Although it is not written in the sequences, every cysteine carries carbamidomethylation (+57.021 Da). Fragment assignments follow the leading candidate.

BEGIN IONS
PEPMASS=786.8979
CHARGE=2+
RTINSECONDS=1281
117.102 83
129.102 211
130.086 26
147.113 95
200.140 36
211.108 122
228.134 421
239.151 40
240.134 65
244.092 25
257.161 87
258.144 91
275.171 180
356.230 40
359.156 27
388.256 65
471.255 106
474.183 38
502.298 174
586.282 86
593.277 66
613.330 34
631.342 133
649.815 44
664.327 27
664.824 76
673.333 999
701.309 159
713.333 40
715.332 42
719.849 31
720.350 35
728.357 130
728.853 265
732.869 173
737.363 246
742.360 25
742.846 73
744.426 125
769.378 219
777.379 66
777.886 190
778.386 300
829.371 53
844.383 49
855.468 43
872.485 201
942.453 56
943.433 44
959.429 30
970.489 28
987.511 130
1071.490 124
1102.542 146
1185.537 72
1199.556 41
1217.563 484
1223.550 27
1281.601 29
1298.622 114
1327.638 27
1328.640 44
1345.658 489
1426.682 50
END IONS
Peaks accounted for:
* 673.333 = y11++
* 1345.658 = y11
* 1217.563 = y10
* 228.134 = b2
* 778.386 = prec-NH3++
* 728.853 = y12-NH3++
* 737.363 = y12++
* 129.102 = y1-H2O
* 872.485 = y7
* 777.886 = prec-H2O++
* 275.171 = y2
* 502.298 = y4
* 701.309 = b6
* 1102.542 = y9
* 631.342 = y5
* 728.357 = y12-H2O++
* 987.511 = y8
* 744.426 = y6
* 1071.490 = b9
* 211.108 = b2-NH3
* 1298.622 = b11
* 471.255 = b4
* 147.113 = y1
* 258.144 = y2-NH3
* 257.161 = y2-H2O
* 586.282 = b5
* 664.824 = y11-NH3++
* 1185.537 = b10
* 593.277 = b10++
* 388.256 = y3
* 942.453 = b8
* 829.371 = b7
* 1426.682 = b12
* 1328.640 = y11-NH3
* 649.815 = b11++
* 1199.556 = y10-H2O
* 356.230 = b3
* 474.183 = internal-KDDD
* 200.140 = a2
* 613.330 = y5-H2O
* 1281.601 = b11-NH3
* 970.489 = y8-NH3
* 664.327 = y11-H2O++
* 359.156 = internal-KDD
* 1327.638 = y11-H2O
* 130.086 = y1-NH3
* 244.092 = internal-DQ
Assignment: VQKDDDQLENIQK
Assignment confidence: 99%
Also possible: none found
Modifications: none
Elemental formula: C65H109N19O26
Monoisotopic mass: 1571.7791 Da
Mass error: +1.4 ppm
Bonds covered: 12 of 12
Measured neutral mass: 1571.781 Da
Residues whose order the peaks leave open: none

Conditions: The sample: run type: standard. Fragmentation: HCD. These are synthetic peptides, not a digest.